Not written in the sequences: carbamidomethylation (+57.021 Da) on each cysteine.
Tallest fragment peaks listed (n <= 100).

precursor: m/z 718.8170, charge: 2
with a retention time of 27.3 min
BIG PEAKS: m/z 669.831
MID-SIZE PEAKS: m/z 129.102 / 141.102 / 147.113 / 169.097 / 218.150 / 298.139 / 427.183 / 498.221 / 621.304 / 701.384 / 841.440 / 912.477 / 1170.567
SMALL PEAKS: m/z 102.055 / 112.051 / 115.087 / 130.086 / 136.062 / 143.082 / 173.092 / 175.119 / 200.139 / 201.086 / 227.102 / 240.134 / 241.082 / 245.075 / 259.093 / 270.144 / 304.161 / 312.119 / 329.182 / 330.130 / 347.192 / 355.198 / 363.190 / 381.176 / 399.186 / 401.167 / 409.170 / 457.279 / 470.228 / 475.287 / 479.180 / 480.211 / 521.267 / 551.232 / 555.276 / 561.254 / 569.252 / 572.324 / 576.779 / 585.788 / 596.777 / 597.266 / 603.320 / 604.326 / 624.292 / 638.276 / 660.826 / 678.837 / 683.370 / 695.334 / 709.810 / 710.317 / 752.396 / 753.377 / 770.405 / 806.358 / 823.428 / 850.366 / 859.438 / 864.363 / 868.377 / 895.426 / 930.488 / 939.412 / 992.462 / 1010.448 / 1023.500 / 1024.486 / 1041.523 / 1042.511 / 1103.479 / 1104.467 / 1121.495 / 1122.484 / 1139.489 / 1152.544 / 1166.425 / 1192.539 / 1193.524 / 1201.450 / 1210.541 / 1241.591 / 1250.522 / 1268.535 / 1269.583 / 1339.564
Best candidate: PAEEAAS[+79.9663]PEKEAK (very high, 99%)
Mods: phosphorylation on S7
Chemical formula: C57H94N15O26P
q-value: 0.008
Measured neutral mass: 1435.619 Da
Specificity: one end was not made by the enzyme
Matched peaks:
102.055 imm(E)
115.087 internal AA-CO
129.102 y1-H2O
130.086 y1-NH3
141.102 a2
143.082 internal AA
147.113 y1
169.097 b2
173.092 internal AE-CO
200.139 y2-H2O
201.086 internal AE
218.150 y2
227.102 internal PE
241.082 internal EE-H2O
259.093 internal EE
270.144 a3
298.139 b3
312.119 internal AEE-H2O
329.182 y3-H2O
330.130 internal AEE
347.192 y3
355.198 internal PEK
399.186 a4
401.167 internal AEEA
409.170 b4-H2O
427.183 b4
457.279 y4-H2O
475.287 y4
480.211 b5-H2O
498.221 b5
521.267 y10-H3PO4 2+
555.276 internal PEKEA
561.254 b11-H3PO4 2+
569.252 b6
585.788 y11-H3PO4 2+
596.777 b12-H3PO4 2+
604.326 y5
621.304 y12-H3PO4 2+
638.276 b7-H3PO4
669.831 parent-H3PO4 2+
683.370 y6-H2O
701.384 y6
709.810 parent-H2O 2+
710.317 parent-NH3 2+
770.405 y7-H3PO4
841.440 y8-H3PO4
850.366 y7-H2O
864.363 b9-H3PO4
868.377 y7
912.477 y9-H3PO4
939.412 y8
992.462 b10-H3PO4
1010.448 y9
1041.523 y10-H3PO4
1121.495 b11-H3PO4
1122.484 y10-NH3
1139.489 y10
1170.567 y11-H3PO4
1192.539 b12-H3PO4
1241.591 y12-H3PO4
1250.522 y11-H2O
1268.535 y11
1339.564 y12

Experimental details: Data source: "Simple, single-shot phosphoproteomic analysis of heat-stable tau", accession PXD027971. Species in the dataset: Macaca mulatta and Rattus norvegicus. Recorded for this sample: material: dorsolateral prefrontal cortex; time: 7 years of age; age group: young; extract: heat-stable fraction, TiO2 phosphopeptide enrichment. The protease used was trypsin. Data were collected on Q Exactive.